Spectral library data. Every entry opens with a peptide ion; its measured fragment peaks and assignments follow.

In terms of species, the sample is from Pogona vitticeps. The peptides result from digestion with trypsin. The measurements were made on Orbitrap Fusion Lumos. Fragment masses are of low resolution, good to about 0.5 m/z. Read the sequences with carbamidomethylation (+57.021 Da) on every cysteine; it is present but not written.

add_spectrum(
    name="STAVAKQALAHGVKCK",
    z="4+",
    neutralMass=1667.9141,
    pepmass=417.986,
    x=np.array([161.13, 171.10, 173.15, 189.10, 200.23, 242.23, 307.25, 327.89, 356.04, 360.53, 364.73, 365.56, 374.97, 382.53, 384.36, 400.18, 402.38, 406.05, 408.20, 409.59, 414.09, 432.03, 435.33, 437.69, 445.45, 447.48, 457.02, 464.82, 470.88, 482.96, 488.45, 492.42, 494.52, 500.57, 502.69, 510.49, 522.17, 525.86, 528.23, 531.46, 534.25, 537.98, 547.57, 548.40, 549.28, 556.48, 569.53, 573.45, 583.56, 591.40, 620.47, 621.31, 636.35, 647.13, 647.89, 656.03, 660.49, 676.73, 705.54, 728.52, 753.52, 799.44, 912.60, 983.65]),
    I=np.array([16.9, 17.0, 5.9, 13.2, 12.6, 8.6, 10.4, 6.2, 6.6, 5.1, 18.9, 11.4, 5.9, 8.9, 4.8, 13.0, 7.0, 8.8, 7.7, 18.6, 18.6, 14.4, 8.9, 36.7, 8.7, 5.7, 9.5, 13.5, 42.6, 8.6, 19.7, 21.5, 100.0, 5.3, 17.1, 6.5, 12.7, 5.4, 15.3, 8.6, 5.0, 7.8, 34.2, 13.7, 5.2, 28.0, 8.3, 4.9, 8.5, 31.7, 23.3, 5.2, 8.5, 9.9, 4.8, 61.0, 5.2, 7.5, 9.0, 10.8, 7.1, 12.3, 5.4, 8.4]),
    annotation=["a2", "b2-H2O", "", "b2", "", "b3-H2O", "y2", "", "", "", "y6^2", "", "", "", "", "", "", "", "", "", "", "", "y3", "y12^3", "", "", "y8^2", "", "y13^3", "", "", "y9^2", "y14^3", "", "", "", "", "", "y15^3", "", "y4", "", "", "", "", "y10^2", "", "y5-H2O", "", "y5", "y11^2", "", "", "", "", "y12^2", "", "", "y13^2", "y6", "", "y7", "y8", "y9"]
)
Assignment confidence: firm

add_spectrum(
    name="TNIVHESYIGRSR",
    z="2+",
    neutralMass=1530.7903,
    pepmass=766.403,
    x=np.array([216.15, 329.23, 452.30, 475.29, 544.41, 552.99, 590.42, 602.58, 618.99, 641.14, 659.12, 664.61, 666.88, 677.48, 684.58, 694.48, 706.67, 712.78, 715.98, 719.61, 721.61, 727.37, 729.53, 732.70, 734.51, 736.59, 744.62, 749.46, 751.52, 757.71, 809.67, 813.43, 821.46, 831.85, 838.48, 843.33, 849.41, 852.06, 862.25, 881.16, 885.38, 886.65, 893.62, 901.57, 903.57, 907.66, 910.87, 913.51, 919.38, 922.64, 925.77, 932.18, 938.71, 941.23, 947.29, 949.51, 960.42, 965.05, 967.52, 975.39, 1087.47, 1104.60, 1186.62, 1375.74]),
    I=np.array([13.3, 12.7, 9.0, 9.6, 10.3, 18.4, 9.0, 15.8, 10.2, 9.1, 12.3, 9.2, 8.7, 11.6, 9.0, 13.6, 13.1, 13.8, 12.4, 8.9, 10.2, 10.4, 15.0, 10.7, 16.6, 12.4, 36.6, 16.6, 12.8, 100.0, 11.0, 9.1, 9.4, 9.9, 20.7, 12.3, 13.7, 12.2, 14.1, 10.8, 8.7, 9.2, 12.7, 15.5, 23.4, 11.8, 12.9, 10.6, 12.3, 9.9, 11.7, 11.5, 15.2, 9.7, 9.1, 19.0, 9.5, 9.5, 17.9, 10.3, 22.5, 22.4, 9.3, 13.3]),
    annotation=["b2", "b3", "", "y4", "", "y9^2", "", "y10^2", "", "", "y11^2", "", "", "", "", "b6", "", "", "y12^2", "", "", "", "", "", "", "", "", "", "y6", "parent-H2O^2", "", "", "y7-NH3", "", "y7", "", "", "", "", "", "", "", "", "", "", "", "", "", "", "", "", "", "", "", "", "y8-H2O", "", "", "y8", "", "", "y9", "y10-NH3", ""]
)
Assignment confidence: firm

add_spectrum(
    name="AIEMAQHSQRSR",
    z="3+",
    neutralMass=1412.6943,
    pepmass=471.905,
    x=np.array([157.09, 185.24, 314.19, 367.84, 385.86, 404.72, 410.65, 432.44, 436.03, 441.01, 448.43, 449.96, 455.60, 462.78, 468.15, 476.71, 485.44, 494.01, 542.32, 550.97, 573.18, 585.48, 588.99, 594.23, 597.93, 606.53, 607.36, 615.50, 672.08, 753.46, 1073.51]),
    I=np.array([14.1, 4.8, 1.6, 1.2, 2.7, 5.2, 1.1, 1.3, 1.1, 1.3, 2.3, 4.1, 1.0, 2.2, 1.0, 1.7, 11.1, 2.3, 3.3, 27.5, 1.0, 1.4, 1.1, 1.0, 5.0, 16.6, 3.0, 100.0, 5.3, 1.3, 1.2]),
    annotation=["a2 or y1-H2O", "b2", "", "", "y6^2", "", "", "", "", "", "y11^3", "y7^2", "", "", "", "", "y8^2", "", "", "y9^2", "", "", "", "", "", "y10-H2O^2", "", "y10^2", "y11^2", "", ""]
)
Assignment confidence: firm